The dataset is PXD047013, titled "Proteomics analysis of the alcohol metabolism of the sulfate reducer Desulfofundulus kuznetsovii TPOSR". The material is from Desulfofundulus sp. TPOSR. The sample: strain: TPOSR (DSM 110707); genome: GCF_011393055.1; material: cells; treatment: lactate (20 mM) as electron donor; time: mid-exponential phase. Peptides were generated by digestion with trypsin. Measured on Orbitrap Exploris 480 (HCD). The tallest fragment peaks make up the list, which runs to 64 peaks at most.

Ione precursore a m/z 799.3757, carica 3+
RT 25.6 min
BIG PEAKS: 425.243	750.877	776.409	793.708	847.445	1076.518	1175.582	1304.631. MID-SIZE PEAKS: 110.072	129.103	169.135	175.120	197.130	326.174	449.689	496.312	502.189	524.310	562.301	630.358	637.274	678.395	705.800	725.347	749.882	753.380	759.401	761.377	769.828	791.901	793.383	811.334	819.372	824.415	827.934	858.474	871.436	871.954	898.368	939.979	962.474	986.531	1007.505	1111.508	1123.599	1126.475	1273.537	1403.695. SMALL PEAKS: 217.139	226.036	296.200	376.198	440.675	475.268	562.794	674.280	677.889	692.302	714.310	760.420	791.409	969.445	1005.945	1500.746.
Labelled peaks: imm H = 110.072, y1 = 175.120, b8-H2O 2+ = 440.675, b8 2+ = 449.689, b4 = 502.189, y10 2+ = 562.301, y6 = 630.358, b11 2+ = 637.274, b6 = 674.280, b12 2+ = 705.800, y13 2+ = 749.882, y7 = 759.401, b13 2+ = 769.828, y14 2+ = 793.383, parent-NH3 3+ = 793.708, b7 = 811.334, b14 2+ = 819.372, y8 = 858.474, b8 = 898.368, y9 = 986.531, b20 2+ = 1111.508, y10 = 1123.599, b10 = 1126.475, b11 = 1273.537
Ranking:
1) RDDDATHSPMFHQVEGLAVDR [99%]
Formula: C100H154N32O35S; Error: +3.2 ppm; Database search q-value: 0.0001; From protein: Phenylalanine--tRNA ligase alpha subunit (pheS, A0A1M6F6U9); Protein positions: 199-219